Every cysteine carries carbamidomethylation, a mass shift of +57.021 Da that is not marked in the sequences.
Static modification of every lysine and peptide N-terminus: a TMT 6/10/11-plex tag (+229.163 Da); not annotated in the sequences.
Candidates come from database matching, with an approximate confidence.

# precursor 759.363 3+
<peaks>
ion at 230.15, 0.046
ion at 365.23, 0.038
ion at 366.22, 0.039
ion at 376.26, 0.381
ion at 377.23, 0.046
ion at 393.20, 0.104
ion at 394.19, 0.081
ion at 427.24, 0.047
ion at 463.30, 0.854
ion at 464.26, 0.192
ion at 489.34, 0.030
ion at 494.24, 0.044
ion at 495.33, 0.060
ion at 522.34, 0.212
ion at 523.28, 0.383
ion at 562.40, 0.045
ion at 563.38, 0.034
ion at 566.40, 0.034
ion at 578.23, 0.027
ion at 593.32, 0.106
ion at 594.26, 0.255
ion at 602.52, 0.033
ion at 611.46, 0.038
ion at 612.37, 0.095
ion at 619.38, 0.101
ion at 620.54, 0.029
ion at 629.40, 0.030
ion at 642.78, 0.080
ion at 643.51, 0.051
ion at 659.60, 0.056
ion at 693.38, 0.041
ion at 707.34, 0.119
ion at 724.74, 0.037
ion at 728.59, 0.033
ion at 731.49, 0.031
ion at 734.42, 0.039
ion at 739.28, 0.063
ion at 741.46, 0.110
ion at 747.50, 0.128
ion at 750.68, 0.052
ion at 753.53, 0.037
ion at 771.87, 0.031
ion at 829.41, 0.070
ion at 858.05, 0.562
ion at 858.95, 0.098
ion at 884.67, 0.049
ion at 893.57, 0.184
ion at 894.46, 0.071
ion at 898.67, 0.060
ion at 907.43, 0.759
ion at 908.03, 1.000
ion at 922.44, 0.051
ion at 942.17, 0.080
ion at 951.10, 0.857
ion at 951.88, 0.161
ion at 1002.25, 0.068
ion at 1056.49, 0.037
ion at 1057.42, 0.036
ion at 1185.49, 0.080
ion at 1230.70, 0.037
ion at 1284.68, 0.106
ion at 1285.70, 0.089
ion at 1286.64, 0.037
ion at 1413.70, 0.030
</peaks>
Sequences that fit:
1) ACGPDYYEVEEDGVSK, almost certain, 99%
Modifications: only the fixed ones
Elemental formula: C93[13C]8H152N20[15N]2O35S
Monoisotopic mass: 2275.0720 Da
Backbone bonds with an ion: 10 of 15
Protein: Receptor protein-tyrosine kinase (Egfr, A0ABK0LZB0)
Protein's organism: Rattus norvegicus
Precursor neutral mass: 2275.067 Da
Assigned peaks:
- 376.26: y_1
- 377.23: y_1 M+1
- 463.30: y_2
- 464.26: y_2 M+1
- 562.40: y_3
- 593.32: b_8++
- 619.38: y_4
- 620.54: y_4 M+1
- 642.78: b_9++
- 707.34: b_10++
- 734.42: y_5
- 771.87: b_11++
- 829.41: b_12++
- 858.05: b_13++
- 893.57: b_6
- 894.46: b_6 M+1
- 907.43: b_14++
- 951.10: b_15++
- 1056.49: b_7
- 1185.49: b_8
- 1284.68: b_9
- 1285.70: b_9 M+1
- 1413.70: b_10

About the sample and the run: Species of origin: Rattus norvegicus. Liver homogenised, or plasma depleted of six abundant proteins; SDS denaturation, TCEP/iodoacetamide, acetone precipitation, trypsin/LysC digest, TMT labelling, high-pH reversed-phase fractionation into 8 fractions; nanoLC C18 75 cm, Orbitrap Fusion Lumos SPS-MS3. Sample conditions: strain: Han Wistar (RjHan:WI); time: 12 weeks on diet; diet: CDAA and CSAA animals mixed in one TMT plex. The proteins had been digested by trypsin. The instrument in this experiment was Orbitrap Fusion Lumos; ions were fragmented by CID. Fragment tolerance: 0.5 m/z.